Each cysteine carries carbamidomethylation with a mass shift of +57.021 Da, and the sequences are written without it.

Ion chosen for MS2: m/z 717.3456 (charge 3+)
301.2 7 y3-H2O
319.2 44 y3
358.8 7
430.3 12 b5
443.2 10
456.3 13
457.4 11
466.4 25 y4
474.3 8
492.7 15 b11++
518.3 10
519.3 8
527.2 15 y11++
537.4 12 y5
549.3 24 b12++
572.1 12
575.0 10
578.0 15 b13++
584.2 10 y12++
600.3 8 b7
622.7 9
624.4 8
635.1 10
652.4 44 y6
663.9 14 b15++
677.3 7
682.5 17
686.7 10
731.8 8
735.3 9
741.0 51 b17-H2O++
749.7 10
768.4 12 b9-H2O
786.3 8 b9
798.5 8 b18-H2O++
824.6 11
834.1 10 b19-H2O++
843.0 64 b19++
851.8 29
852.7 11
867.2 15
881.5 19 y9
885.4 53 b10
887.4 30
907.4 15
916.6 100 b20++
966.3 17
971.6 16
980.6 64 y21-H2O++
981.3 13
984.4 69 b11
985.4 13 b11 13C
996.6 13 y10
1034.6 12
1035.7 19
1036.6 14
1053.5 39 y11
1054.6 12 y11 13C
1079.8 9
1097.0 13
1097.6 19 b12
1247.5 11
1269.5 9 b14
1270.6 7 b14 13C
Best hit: TADAAGLDAVVLGDGTADAFN[+0.9840]GK
Reliability: 0.95
Formula: C91H144N24O36 | Theoretical neutral mass: 2149.0175 Da | Intensity explained: 66% | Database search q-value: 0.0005 | Organism: Bacillus subtilis | Neutral mass: 2149.015 Da | Order not fixed by the main ion series: T1-A5, G6-L7, D8-A9, T16-A17, N21-K23

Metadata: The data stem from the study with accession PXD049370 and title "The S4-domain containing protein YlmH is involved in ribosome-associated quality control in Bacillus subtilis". Source species: Bacillus subtilis subsp. subtilis str. 168. FLAG-tagged protein pulled down with anti-FLAG M2 beads from LB-grown cells, SDS-PAGE, in-gel trypsin digestion, C18 cleanup; Easy-nLC 1200, 50 cm C18 column, 60 min gradient, Q Exactive Plus, HCD, label-free. Digestion: trypsin. Source instrument: Q Exactive Plus. Fragments were measured at unit resolution, so match them within 0.5 m/z.